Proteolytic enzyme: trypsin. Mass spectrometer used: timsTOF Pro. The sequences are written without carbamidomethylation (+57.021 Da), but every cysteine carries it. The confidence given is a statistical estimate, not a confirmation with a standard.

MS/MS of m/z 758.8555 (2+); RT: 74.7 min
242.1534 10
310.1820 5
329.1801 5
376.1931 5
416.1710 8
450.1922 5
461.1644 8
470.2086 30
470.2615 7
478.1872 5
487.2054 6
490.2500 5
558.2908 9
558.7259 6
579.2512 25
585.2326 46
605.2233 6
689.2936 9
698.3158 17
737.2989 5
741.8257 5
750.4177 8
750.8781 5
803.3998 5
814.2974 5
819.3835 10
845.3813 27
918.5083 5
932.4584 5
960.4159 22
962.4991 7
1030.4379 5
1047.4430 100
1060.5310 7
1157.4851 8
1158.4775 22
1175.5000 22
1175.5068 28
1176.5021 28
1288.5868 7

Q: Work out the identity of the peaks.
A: [(310.1820, "y2"), (470.2086, "y3"), (585.2326, "y4"), (698.3158, "y5"), (845.3813, "y6"), (960.4159, "y7"), (1047.4430, "y8"), (1175.5068, "y9"), (1288.5868, "y10"), (470.2615, "b4"), (819.3835, "b7"), (932.4584, "b8"), (1030.4379, "y8-NH3"), (1157.4851, "y9-H2O"), (1158.4775, "y9-NH3"), (579.2512, "y9-H2O++"), (329.1801, "int(IQS)"), (1176.5021, "y9 iso1")]

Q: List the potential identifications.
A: DIIQSDFLDCYK (confidence 99%)

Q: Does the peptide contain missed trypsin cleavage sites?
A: None.

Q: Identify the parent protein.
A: Hexosyltransferase (LOC116067284, A0A8D0CVV0, Sander lucioperca), residues 234 to 245.

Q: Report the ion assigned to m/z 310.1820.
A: The annotation at m/z 310.1820 is y2, which stands for the last 2 residues (YK), charge 1+.

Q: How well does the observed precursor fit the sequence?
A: The calculated m/z is 758.8530, so the error is +3.2 ppm.